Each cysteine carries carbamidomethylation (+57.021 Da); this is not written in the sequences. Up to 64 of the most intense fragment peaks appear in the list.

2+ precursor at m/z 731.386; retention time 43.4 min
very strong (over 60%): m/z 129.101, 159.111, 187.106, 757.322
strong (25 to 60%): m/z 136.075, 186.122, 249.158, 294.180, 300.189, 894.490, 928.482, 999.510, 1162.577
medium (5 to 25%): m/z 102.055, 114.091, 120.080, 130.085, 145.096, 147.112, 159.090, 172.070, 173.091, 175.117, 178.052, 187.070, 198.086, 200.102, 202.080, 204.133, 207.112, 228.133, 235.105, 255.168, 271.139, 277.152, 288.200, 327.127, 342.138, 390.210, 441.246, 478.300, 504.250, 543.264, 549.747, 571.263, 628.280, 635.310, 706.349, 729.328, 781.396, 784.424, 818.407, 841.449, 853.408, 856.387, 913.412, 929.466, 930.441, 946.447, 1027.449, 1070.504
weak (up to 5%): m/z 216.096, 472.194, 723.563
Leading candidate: SVIYASGGTGKFFK (99%)
Modified residues: none
Chemical formula: C69H104N16O19
Bond coverage: 9 of 13
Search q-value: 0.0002
From protein: Succinate dehydrogenase flavoprotein subunit (dhsA, Q9KZ90)
Peaks accounted for:
147.112  y1
294.180  y2
441.246  y3
784.424  y7
841.449  y8
928.482  y9
999.510  y10
1162.577  y11
187.106  b2
300.189  b3
129.101  y1-H2O
130.085  y1-NH3
277.152  y2-NH3
159.111  a2
186.122  internal GK
198.086  internal ASG-H2O
202.080  internal SGG
207.112  internal YA-CO
216.096  internal ASG
235.105  internal YA
120.080  imm F
136.075  imm Y

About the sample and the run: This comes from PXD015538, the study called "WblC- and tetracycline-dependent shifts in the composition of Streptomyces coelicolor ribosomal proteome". The analysed material came from Streptomyces coelicolor A3(2). The sample: strain: A3(2); material: 70S ribosome fraction; genotype: wild type; treatment: untreated. Proteins were subjected to digestion with trypsin. Instrument used: Q Exactive. Fragmentation used: HCD.